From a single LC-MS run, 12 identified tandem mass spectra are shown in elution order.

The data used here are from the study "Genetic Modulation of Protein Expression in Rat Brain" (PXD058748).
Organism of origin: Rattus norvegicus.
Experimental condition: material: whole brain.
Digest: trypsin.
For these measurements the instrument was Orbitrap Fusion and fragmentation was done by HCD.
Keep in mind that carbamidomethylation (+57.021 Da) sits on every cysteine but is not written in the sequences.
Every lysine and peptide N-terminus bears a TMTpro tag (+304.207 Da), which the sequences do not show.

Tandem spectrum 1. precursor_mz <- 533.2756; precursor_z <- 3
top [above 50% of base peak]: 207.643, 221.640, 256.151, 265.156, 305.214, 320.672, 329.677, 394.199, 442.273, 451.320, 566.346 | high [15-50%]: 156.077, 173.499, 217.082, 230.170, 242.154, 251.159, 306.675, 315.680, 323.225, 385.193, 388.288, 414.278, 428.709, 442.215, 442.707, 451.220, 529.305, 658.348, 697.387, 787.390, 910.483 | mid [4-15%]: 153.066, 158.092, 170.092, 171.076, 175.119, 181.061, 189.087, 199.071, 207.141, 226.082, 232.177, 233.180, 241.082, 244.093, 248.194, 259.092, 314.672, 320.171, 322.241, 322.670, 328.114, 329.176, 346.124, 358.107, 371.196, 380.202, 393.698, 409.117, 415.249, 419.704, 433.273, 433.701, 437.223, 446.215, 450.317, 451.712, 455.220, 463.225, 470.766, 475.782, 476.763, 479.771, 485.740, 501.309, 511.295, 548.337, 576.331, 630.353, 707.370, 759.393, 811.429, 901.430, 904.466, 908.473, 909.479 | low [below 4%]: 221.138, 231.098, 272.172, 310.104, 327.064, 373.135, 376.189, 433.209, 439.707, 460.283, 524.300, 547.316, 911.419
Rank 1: HSEENMDK
Assignment confidence: 0.99
Elemental formula: C54[13C]14H110N14[15N]4O23S
Protein match: High affinity choline transporter 1 (Slc5a7, Q9JMD7)
Labelled peaks: 451.320 is y1, 566.346 is y2, 697.387 is y3, 811.429 is y4, 442.273 is b1, 221.640 is b1++, 529.305 is b2, 265.156 is b2++, 658.348 is b3, 329.677 is b3++, 787.390 is b4, 394.199 is b4++, 901.430 is b5, 451.220 is b5++, 548.337 is y2-H2O, 511.295 is b2-H2O, 256.151 is b2-H2O++, 320.672 is b3-H2O++, 385.193 is b4-H2O++, 442.215 is b5-H2O++, 442.707 is b5-NH3++, 414.278 is a1, 501.309 is a2, 630.353 is a3, 759.393 is a4, 189.087 is internal-SE-CO, 199.071 is internal-SE-H2O, 217.082 is internal-SE, 226.082 is internal-EN-H2O, 231.098 is internal-EE-CO, 241.082 is internal-EE-H2O, 244.093 is internal-EN, 259.092 is internal-EE, 328.114 is internal-SEE-H2O, 346.124 is internal-SEE, 373.135 is internal-EEN, 305.214 is tag ion

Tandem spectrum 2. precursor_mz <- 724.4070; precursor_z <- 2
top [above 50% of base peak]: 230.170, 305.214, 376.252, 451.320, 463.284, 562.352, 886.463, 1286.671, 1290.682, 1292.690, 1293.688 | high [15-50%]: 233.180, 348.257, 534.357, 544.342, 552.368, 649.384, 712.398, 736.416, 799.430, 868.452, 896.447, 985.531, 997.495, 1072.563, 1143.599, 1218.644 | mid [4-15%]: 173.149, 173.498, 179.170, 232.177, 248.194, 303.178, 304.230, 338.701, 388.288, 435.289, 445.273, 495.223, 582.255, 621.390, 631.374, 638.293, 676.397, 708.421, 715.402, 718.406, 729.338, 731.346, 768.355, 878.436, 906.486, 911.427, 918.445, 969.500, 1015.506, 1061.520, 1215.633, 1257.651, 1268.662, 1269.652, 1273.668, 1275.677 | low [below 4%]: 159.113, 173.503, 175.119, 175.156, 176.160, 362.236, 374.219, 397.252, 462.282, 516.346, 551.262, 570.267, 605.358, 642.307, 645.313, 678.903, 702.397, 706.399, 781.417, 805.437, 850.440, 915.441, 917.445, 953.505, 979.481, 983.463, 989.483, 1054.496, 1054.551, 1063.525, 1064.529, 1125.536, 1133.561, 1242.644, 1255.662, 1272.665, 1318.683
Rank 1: ASVSSCTK
Assignment confidence: 0.99
Elemental formula: C48[13C]14H108N12[15N]4O20S
Protein match: 2-oxoglutarate dehydrogenase-like, mitochondrial (Ogdhl, D3ZQD3)
Labelled peaks: 451.320 is y1, 552.368 is y2, 712.398 is y3, 799.430 is y4, 886.463 is y5, 985.531 is y6, 1072.563 is y7, 376.252 is b1, 463.284 is b2, 562.352 is b3, 649.384 is b4, 736.416 is b5, 896.447 is b6, 997.495 is b7, 781.417 is y4-H2O, 868.452 is y5-H2O, 1054.551 is y7-H2O, 445.273 is b2-H2O, 544.342 is b3-H2O, 631.374 is b4-H2O, 718.406 is b5-H2O, 878.436 is b6-H2O, 979.481 is b7-H2O, 348.257 is a1, 435.289 is a2, 534.357 is a3, 621.390 is a4, 708.421 is a5, 969.500 is a7, 715.402 is precursor-H2O++, 305.214 is tag ion

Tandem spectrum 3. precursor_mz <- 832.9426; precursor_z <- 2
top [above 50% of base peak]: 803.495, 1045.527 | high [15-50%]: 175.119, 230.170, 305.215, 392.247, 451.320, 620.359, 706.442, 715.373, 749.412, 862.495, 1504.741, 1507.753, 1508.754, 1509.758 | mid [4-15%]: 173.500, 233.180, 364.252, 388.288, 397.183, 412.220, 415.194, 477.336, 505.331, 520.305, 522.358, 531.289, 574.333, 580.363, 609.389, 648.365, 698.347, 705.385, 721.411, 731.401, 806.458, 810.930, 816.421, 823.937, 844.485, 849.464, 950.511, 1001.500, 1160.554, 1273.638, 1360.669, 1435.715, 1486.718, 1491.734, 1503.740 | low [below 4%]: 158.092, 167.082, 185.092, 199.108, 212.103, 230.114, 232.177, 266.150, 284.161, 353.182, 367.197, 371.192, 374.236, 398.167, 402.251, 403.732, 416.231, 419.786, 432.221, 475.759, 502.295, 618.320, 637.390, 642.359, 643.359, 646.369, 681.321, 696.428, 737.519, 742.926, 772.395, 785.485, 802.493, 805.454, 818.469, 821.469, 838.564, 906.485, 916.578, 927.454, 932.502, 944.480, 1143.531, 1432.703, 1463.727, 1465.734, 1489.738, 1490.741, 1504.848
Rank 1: SIDTQTPSVQER
Assignment confidence: 0.99
Elemental formula: C63[13C]7H118N18[15N]2O26
Protein match: Glucocorticoid-induced transcript 1 protein (Glcci1, A0A0G2JU60)
Labelled peaks: 175.119 is y1, 432.221 is y3, 531.289 is y4, 618.320 is y5, 715.373 is y6, 816.421 is y7, 944.480 is y8, 1045.527 is y9, 1160.554 is y10, 1273.638 is y11, 392.247 is b1, 505.331 is b2, 620.359 is b3, 721.411 is b4, 849.464 is b5, 950.511 is b6, 158.092 is y1-NH3, 415.194 is y3-NH3, 698.347 is y6-NH3, 927.454 is y8-NH3, 1143.531 is y10-NH3, 932.502 is b6-H2O, 364.252 is a1, 477.336 is a2, 821.469 is a5, 823.937 is precursor-H2O++, 266.150 is internal-PSV-H2O, 284.161 is internal-PSV, 412.220 is internal-PSVQ, 305.215 is tag ion

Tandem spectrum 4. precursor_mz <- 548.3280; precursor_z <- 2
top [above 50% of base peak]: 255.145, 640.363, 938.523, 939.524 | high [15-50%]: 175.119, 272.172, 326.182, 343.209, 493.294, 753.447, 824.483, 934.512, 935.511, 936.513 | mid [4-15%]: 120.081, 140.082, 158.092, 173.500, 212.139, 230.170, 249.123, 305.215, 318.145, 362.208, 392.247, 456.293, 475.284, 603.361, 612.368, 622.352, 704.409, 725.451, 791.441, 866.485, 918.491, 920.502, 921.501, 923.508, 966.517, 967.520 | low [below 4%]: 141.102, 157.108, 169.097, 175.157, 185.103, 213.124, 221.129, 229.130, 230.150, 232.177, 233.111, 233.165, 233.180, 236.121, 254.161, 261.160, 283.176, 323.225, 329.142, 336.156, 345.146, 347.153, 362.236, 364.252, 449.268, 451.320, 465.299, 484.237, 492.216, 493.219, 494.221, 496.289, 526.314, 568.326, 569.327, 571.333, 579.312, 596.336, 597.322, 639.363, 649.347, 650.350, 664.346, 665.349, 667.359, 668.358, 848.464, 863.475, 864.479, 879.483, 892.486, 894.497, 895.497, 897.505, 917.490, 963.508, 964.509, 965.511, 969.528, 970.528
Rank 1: STFIAPR
Assignment confidence: 0.99
Elemental formula: C44[13C]7H83N11[15N]2O13
Protein match: Cerebellin-1 (Cbln1, P63182)
Labelled peaks: 175.119 is y1, 272.172 is y2, 343.209 is y3, 456.293 is y4, 603.361 is y5, 704.409 is y6, 392.247 is b1, 493.294 is b2, 640.363 is b3, 753.447 is b4, 824.483 is b5, 157.108 is y1-H2O, 158.092 is y1-NH3, 254.161 is y2-H2O, 255.145 is y2-NH3, 326.182 is y3-NH3, 475.284 is b2-H2O, 622.352 is b3-H2O, 364.252 is a1, 465.299 is a2, 612.368 is a3, 725.451 is a4, 141.102 is internal-AP-CO, 169.097 is internal-AP, 221.129 is internal-TF-CO, 233.165 is internal-FI-CO, 249.123 is internal-TF, 261.160 is internal-FI, 362.208 is internal-TFI, 120.081 is immonium F, 305.215 is tag ion

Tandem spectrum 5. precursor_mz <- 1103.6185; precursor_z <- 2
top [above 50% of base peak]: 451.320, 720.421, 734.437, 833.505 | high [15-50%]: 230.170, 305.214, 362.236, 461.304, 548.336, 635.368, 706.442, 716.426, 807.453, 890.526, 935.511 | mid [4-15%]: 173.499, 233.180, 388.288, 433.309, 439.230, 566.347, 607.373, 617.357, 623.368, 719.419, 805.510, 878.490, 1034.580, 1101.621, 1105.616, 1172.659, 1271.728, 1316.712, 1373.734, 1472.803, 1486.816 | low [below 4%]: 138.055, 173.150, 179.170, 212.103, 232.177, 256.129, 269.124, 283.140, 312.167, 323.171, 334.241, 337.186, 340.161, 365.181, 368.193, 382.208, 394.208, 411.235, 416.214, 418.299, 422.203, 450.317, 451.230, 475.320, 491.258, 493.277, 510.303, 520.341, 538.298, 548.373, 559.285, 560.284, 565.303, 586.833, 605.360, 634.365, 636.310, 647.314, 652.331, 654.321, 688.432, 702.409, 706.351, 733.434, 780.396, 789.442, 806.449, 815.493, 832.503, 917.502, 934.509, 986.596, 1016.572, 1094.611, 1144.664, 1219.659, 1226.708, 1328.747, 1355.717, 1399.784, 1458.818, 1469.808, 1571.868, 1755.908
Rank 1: GVSSVVGPNAVGASPGDK
Assignment confidence: 0.99
Elemental formula: C83[13C]14H162N22[15N]4O31
Protein match: DIS3-like exonuclease 2 (Dis3l2, A0A0G2K6W6)
Labelled peaks: 451.320 is y1, 566.347 is y2, 623.368 is y3, 720.421 is y4, 807.453 is y5, 878.490 is y6, 935.511 is y7, 1034.580 is y8, 1105.616 is y9, 1219.659 is y10, 1316.712 is y11, 1373.734 is y12, 1472.803 is y13, 1571.868 is y14, 362.236 is b1, 461.304 is b2, 548.336 is b3, 635.368 is b4, 734.437 is b5, 833.505 is b6, 890.526 is b7, 1101.621 is b9, 1172.659 is b10, 1271.728 is b11, 1328.747 is b12, 1399.784 is b13, 1486.816 is b14, 1755.908 is b17, 605.360 is y3-H2O, 702.409 is y4-H2O, 789.442 is y5-H2O, 917.502 is y7-H2O, 1016.572 is y8-H2O, 1355.717 is y12-H2O, 617.357 is b4-H2O, 716.426 is b5-H2O, 815.493 is b6-H2O, 334.241 is a1, 433.309 is a2, 520.341 is a3, 607.373 is a4, 706.442 is a5, 805.510 is a6, 1144.664 is a10, 1458.818 is a14, 1094.611 is precursor-H2O++, 212.103 is internal-PN, 256.129 is internal-ASP, 269.124 is internal-GPN, 283.140 is internal-PNA, 340.161 is internal-GPNA, 368.193 is internal-VGPN, 382.208 is internal-PNAV, 439.230 is internal-PNAVG, 305.214 is tag ion

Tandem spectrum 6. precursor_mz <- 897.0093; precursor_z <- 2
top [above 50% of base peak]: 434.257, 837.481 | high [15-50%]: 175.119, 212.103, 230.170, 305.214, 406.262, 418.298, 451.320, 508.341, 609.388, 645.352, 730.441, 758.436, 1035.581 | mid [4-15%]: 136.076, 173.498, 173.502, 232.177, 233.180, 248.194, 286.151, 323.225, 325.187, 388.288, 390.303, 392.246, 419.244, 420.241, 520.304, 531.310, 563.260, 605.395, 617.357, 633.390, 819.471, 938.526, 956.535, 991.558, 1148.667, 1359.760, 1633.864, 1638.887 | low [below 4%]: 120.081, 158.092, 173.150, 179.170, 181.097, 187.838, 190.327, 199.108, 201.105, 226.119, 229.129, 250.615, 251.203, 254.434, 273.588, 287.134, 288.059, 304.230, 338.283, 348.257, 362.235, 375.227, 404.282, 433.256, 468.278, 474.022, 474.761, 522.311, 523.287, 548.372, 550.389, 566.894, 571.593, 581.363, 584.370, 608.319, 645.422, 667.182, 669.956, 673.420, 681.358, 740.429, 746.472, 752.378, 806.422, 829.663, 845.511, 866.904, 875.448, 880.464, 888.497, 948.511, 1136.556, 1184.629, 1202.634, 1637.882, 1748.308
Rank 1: EPNLPTPMTGK
Assignment confidence: 0.99
Elemental formula: C67[13C]14H135N15[15N]4O23S
Labelled peaks: 451.320 is y1, 508.341 is y2, 609.388 is y3, 740.429 is y4, 837.481 is y5, 419.244 is y5++, 938.526 is y6, 1035.581 is y7, 1148.667 is y8, 1359.760 is y10, 434.257 is b1, 531.310 is b2, 645.352 is b3, 758.436 is b4, 956.535 is b6, 1184.629 is b8, 819.471 is y5-H2O, 406.262 is a1, 617.357 is a3, 730.441 is a4, 888.497 is precursor-NH3++, 181.097 is internal-PT-H2O, 199.108 is internal-PT, 212.103 is internal-PN, 325.187 is internal-PNL, 523.287 is internal-PNLPT, 305.214 is tag ion

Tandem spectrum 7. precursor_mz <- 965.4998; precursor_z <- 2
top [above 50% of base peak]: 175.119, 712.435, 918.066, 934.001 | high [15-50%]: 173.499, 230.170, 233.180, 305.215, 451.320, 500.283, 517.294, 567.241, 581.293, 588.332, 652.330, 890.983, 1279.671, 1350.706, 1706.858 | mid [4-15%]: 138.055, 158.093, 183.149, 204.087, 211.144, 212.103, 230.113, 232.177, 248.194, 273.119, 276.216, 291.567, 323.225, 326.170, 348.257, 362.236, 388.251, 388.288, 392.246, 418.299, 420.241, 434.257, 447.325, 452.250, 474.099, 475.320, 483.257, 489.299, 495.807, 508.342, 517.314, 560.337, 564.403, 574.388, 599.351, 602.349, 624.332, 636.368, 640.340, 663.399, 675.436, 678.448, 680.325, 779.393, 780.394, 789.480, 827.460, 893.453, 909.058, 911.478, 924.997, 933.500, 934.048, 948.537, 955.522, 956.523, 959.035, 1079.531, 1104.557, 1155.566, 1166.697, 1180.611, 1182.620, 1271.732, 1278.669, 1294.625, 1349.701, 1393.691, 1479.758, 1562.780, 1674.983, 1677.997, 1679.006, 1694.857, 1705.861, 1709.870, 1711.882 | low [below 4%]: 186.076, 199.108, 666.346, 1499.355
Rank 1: M(+15.99)EAPPEGADLVPLDR
Assignment confidence: 0.99
Elemental formula: C77[13C]7H137N19[15N]2O28S
Protein match: Calmodulin-regulated spectrin-associated protein 1 (Camsap1, D3Z8E6)
Labelled peaks: 175.119 is y1, 500.283 is y4, 599.351 is y5, 712.435 is y6, 827.460 is y7, 955.522 is y9, 1278.669 is y12, 1349.701 is y13, 452.250 is b1, 581.293 is b2, 652.330 is b3, 158.093 is y1-NH3, 273.119 is y2-NH3, 483.257 is y4-NH3, 666.346 is y13-H2O++, 517.294 is b2-CH4SO, 588.332 is b3-CH4SO, 911.478 is b6-CH4SO, 624.332 is a3, 933.500 is precursor-CH4SO++, 326.170 is internal-PLD, 567.241 is internal-PPEGAD, 305.215 is tag ion

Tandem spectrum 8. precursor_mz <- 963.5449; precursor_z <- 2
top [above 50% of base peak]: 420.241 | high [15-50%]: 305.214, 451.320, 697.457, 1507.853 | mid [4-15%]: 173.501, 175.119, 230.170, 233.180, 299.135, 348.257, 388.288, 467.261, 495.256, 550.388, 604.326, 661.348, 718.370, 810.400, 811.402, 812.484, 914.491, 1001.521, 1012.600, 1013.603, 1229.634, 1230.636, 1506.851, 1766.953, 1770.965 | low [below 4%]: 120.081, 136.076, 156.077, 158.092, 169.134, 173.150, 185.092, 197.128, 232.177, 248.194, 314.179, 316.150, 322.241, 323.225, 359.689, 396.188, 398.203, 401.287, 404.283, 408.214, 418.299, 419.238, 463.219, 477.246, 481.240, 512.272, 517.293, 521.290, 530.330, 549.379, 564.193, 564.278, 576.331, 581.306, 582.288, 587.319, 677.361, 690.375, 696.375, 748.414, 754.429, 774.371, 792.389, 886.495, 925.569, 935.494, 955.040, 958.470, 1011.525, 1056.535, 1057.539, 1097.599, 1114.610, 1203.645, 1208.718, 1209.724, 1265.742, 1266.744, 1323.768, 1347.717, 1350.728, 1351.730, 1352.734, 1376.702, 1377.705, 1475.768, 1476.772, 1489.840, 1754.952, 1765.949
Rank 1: DPSGGPVSLDFVK
Assignment confidence: 0.99
Elemental formula: C75[13C]14H142N16[15N]4O26
Protein match: Sarcosine dehydrogenase, mitochondrial (Sardh, Q64380)
Labelled peaks: 451.320 is y1, 550.388 is y2, 697.457 is y3, 812.484 is y4, 925.569 is y5, 1012.600 is y6, 1208.718 is y8, 1265.742 is y9, 1506.851 is y12, 420.241 is b1, 517.293 is b2, 604.326 is b3, 661.348 is b4, 718.370 is b5, 914.491 is b7, 1001.521 is b8, 1114.610 is b9, 1229.634 is b10, 1376.702 is b11, 1475.768 is b12, 576.331 is a3, 690.375 is a5, 886.495 is a7, 955.040 is precursor-NH3++, 169.134 is internal-PV-CO, 185.092 is internal-PS, 197.128 is internal-PV, 299.135 is internal-PSGG, 316.150 is internal-SLD, 396.188 is internal-PSGGP, 463.219 is internal-SLDF, 495.256 is internal-PSGGPV, 512.272 is internal-PVSLD, 120.081 is immonium F, 305.214 is tag ion, 1013.603 is y6 iso1, 1476.772 is b12 iso1

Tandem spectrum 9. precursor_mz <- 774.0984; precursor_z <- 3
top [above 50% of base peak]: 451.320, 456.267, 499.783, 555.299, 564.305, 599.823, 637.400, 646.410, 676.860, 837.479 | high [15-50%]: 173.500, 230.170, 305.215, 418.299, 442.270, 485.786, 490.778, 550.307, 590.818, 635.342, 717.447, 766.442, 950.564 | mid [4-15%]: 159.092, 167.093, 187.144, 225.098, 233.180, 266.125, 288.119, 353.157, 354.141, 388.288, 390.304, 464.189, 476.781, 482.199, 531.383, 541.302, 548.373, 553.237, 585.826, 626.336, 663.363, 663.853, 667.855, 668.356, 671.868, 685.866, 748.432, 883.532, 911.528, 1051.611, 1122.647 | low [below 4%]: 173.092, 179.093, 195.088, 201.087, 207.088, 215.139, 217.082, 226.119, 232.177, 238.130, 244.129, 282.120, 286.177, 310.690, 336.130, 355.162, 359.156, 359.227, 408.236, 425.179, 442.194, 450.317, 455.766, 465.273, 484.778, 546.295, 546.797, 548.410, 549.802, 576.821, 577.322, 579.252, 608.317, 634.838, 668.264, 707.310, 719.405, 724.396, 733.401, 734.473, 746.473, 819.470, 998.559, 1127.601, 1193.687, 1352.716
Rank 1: LIDAGHSEAATIAEWK
Assignment confidence: 0.99
Elemental formula: C92[13C]14H168N22[15N]4O31
Labelled peaks: 451.320 is y1, 637.400 is y2, 766.442 is y3, 837.479 is y4, 950.564 is y5, 1051.611 is y6, 1122.647 is y7, 1193.687 is y8, 418.299 is b1, 531.383 is b2, 646.410 is b3, 717.447 is b4, 911.528 is b6, 456.267 is b6++, 998.559 is b7, 499.783 is b7++, 1127.601 is b8, 564.305 is b8++, 599.823 is b9++, 635.342 is b10++, 685.866 is b11++, 310.690 is y2-NH3++, 748.432 is y3-H2O, 819.470 is y4-H2O, 490.778 is b7-H2O++, 555.299 is b8-H2O++, 590.818 is b9-H2O++, 626.336 is b10-H2O++, 1352.716 is b11-H2O, 676.860 is b11-H2O++, 733.401 is b12-H2O++, 390.304 is a1, 883.532 is a6, 167.093 is internal-GH-CO, 173.092 is internal-AT, 187.144 is internal-TI-CO, 195.088 is internal-GH, 201.087 is internal-EA, 207.088 is internal-HS-H2O, 215.139 is internal-TI, 217.082 is internal-SE, 225.098 is internal-HS, 226.119 is internal-AAT-H2O, 244.129 is internal-AAT, 266.125 is internal-AGH, 282.120 is internal-GHS, 286.177 is internal-ATI, 288.119 is internal-SEA, 336.130 is internal-HSE-H2O, 353.157 is internal-AGHS, 354.141 is internal-HSE, 359.156 is internal-SEAA, 425.179 is internal-HSEA, 159.092 is immonium W, 305.215 is tag ion

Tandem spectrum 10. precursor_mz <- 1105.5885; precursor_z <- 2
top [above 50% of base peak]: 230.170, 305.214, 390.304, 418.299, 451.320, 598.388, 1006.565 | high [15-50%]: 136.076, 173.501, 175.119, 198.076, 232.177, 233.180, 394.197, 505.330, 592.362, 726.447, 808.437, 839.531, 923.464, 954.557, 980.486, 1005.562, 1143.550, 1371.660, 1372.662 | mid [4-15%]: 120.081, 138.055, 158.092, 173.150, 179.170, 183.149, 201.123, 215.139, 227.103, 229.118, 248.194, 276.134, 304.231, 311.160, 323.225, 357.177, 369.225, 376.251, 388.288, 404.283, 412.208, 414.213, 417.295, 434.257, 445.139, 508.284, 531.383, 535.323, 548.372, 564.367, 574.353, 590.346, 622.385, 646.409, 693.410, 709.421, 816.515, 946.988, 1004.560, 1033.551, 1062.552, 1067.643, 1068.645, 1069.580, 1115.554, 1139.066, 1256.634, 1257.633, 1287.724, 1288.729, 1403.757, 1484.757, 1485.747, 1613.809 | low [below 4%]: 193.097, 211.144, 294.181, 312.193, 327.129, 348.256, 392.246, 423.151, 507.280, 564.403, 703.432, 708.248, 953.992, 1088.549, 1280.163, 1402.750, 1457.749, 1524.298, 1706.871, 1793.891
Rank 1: LSSTDDGYIDLQFK
Assignment confidence: 0.90
Elemental formula: C87[13C]14H158N18[15N]4O32
Protein match: Transmembrane protein 230 (Tmem230, Q5BJP5)
Labelled peaks: 451.320 is y1, 598.388 is y2, 726.447 is y3, 839.531 is y4, 954.557 is y5, 1067.643 is y6, 1287.724 is y8, 1402.750 is y9, 418.299 is b1, 505.330 is b2, 592.362 is b3, 693.410 is b4, 808.437 is b5, 923.464 is b6, 980.486 is b7, 1143.550 is b8, 1256.634 is b9, 1371.660 is b10, 709.421 is y3-NH3, 574.353 is b3-H2O, 390.304 is a1, 564.367 is a3, 1115.554 is a8, 201.123 is internal-ID-CO, 229.118 is internal-ID, 276.134 is internal-QF, 357.177 is internal-DLQ, 120.081 is immonium F, 136.076 is immonium Y, 305.214 is tag ion, 1068.645 is y6 iso1, 1372.662 is b10 iso1

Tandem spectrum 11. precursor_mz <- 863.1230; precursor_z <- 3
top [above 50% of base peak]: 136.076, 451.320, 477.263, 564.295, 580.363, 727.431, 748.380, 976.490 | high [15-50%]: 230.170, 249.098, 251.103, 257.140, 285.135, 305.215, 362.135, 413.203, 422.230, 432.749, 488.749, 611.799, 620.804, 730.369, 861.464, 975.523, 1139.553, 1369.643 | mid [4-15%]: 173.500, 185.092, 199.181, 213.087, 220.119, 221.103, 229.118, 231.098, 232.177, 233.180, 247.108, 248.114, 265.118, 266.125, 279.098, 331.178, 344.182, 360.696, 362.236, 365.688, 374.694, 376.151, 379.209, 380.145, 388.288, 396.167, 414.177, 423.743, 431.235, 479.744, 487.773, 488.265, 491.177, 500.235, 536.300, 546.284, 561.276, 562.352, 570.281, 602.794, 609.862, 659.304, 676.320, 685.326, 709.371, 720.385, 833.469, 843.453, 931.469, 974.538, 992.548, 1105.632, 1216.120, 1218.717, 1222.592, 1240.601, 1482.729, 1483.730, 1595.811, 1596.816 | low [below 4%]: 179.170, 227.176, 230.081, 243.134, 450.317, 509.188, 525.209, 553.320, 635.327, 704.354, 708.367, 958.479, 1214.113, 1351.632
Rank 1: GDSPSIDYTELLQHFEK
Assignment confidence: 0.99
Elemental formula: C104[13C]14H181N23[15N]4O37
Protein match: Protein VAC14 homolog (Vac14, Q80W92)
Labelled peaks: 451.320 is y1, 580.363 is y2, 727.431 is y3, 432.749 is y4++, 992.548 is y5, 1105.632 is y6, 553.320 is y6++, 1218.717 is y7, 609.862 is y7++, 362.236 is b1, 477.263 is b2, 564.295 is b3, 748.380 is b5, 861.464 is b6, 976.490 is b7, 1139.553 is b8, 1240.601 is b9, 1369.643 is b10, 1482.729 is b11, 1595.811 is b12, 562.352 is y2-H2O, 423.743 is y4-H2O++, 974.538 is y5-H2O, 975.523 is y5-NH3, 487.773 is y5-H2O++, 488.265 is y5-NH3++, 546.284 is b3-H2O, 730.369 is b5-H2O, 843.453 is b6-H2O, 958.479 is b7-H2O, 1222.592 is b9-H2O, 1351.632 is b10-H2O, 536.300 is a3, 720.385 is a5, 833.469 is a6, 185.092 is internal-SP, 199.181 is internal-LL-CO, 213.087 is internal-TE-H2O, 227.176 is internal-LL, 229.118 is internal-ID, 231.098 is internal-TE, 243.134 is internal-EL, 247.108 is internal-YT-H2O, 251.103 is internal-DY-CO, 257.140 is internal-HF-CO, 265.118 is internal-YT, 266.125 is internal-QH, 279.098 is internal-DY, 285.135 is internal-HF, 344.182 is internal-TEL, 362.135 is internal-DYT-H2O, 379.209 is internal-LQH, 380.145 is internal-DYT, 396.167 is internal-HFE-H2O, 413.203 is internal-PSID, 414.177 is internal-HFE, 509.188 is internal-DYTE, 136.076 is immonium Y, 305.215 is tag ion, 1483.730 is b11 iso1, 1596.816 is b12 iso1

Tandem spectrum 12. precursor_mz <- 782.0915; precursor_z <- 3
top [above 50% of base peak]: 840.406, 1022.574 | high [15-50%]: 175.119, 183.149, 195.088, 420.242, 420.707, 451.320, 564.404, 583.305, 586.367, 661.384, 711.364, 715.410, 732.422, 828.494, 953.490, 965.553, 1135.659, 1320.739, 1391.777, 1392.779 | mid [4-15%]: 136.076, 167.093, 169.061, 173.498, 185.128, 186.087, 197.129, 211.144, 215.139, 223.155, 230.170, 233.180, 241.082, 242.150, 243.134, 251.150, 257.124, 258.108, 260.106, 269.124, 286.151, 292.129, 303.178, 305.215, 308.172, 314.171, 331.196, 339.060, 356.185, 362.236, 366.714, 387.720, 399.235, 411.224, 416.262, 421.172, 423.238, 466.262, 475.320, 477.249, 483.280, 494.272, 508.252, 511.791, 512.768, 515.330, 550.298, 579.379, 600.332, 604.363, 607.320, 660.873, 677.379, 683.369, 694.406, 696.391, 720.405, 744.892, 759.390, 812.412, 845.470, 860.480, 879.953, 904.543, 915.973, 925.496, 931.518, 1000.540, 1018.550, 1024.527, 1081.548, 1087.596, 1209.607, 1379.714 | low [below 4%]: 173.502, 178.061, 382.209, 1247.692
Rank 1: DYQEIAGQLGHLEAVLQR
Assignment confidence: 0.99
Elemental formula: C97[13C]7H167N27[15N]2O32
Protein match: PML nuclear body scaffold (Pml, F1M589)
Labelled peaks: 175.119 is y1, 303.178 is y2, 416.262 is y3, 515.330 is y4, 586.367 is y5, 715.410 is y6, 828.494 is y7, 965.553 is y8, 483.280 is y8++, 1022.574 is y9, 511.791 is y9++, 1135.659 is y10, 1320.739 is y12, 660.873 is y12++, 1391.777 is y13, 696.391 is y13++, 420.242 is b1, 583.305 is b2, 711.364 is b3, 840.406 is b4, 953.490 is b5, 1024.527 is b6, 1081.548 is b7, 1209.607 is b8, 1379.714 is b10, 879.953 is b13++, 286.151 is y2-NH3, 399.235 is y3-NH3, 683.369 is a3, 812.412 is a4, 925.496 is a5, 167.093 is internal-GH-CO, 185.128 is internal-IA, 186.087 is internal-GQ, 195.088 is internal-GH, 215.139 is internal-EI-CO, 223.155 is internal-HL-CO, 242.150 is internal-QL, 243.134 is internal-EI, 251.150 is internal-HL, 257.124 is internal-AGQ, 258.108 is internal-QE, 292.129 is internal-YQ, 308.172 is internal-LGH, 314.171 is internal-EIA, 421.172 is internal-YQE, 136.076 is immonium Y, 305.215 is tag ion, 1392.779 is y13 iso1